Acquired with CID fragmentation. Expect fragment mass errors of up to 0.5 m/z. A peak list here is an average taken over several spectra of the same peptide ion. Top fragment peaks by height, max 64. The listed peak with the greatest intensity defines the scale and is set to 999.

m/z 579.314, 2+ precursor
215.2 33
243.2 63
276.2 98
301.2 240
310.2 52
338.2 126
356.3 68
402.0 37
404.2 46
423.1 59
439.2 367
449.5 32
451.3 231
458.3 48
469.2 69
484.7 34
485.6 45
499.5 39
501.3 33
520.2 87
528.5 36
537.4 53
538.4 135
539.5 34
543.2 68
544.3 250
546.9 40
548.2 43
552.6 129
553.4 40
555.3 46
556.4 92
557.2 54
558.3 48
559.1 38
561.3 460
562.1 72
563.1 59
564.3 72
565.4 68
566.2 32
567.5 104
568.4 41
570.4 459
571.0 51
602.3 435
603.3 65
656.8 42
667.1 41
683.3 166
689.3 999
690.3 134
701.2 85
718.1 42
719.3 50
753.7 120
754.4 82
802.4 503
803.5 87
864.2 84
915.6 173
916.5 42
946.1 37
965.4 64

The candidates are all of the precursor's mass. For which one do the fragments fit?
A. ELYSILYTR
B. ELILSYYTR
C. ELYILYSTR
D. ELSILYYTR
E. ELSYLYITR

Answer B: ELILSYYTR. Matched ions (b and y): 7 for A, 14 for B, 4 for C, 9 for D and 5 for E.

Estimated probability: 0.99
Identified fragments: a(2) (215.2), b(2) (243.2), y(2) (276.2), b(3)-H2O (338.2), b(3) (356.3), y(3) (439.2), b(4)-H2O (451.3), y(7)^2 (458.3), b(5)-H2O (538.4), b(5)-H2O M+1 (539.5), b(5) (556.4), precursor-H2O^2 (570.4), y(4) (602.3), y(4) M+1 (603.3), y(5) (689.3), y(5) M+1 (690.3), y(6) (802.4), y(6) M+1 (803.5), y(7) (915.6), y(7) M+1 (916.5)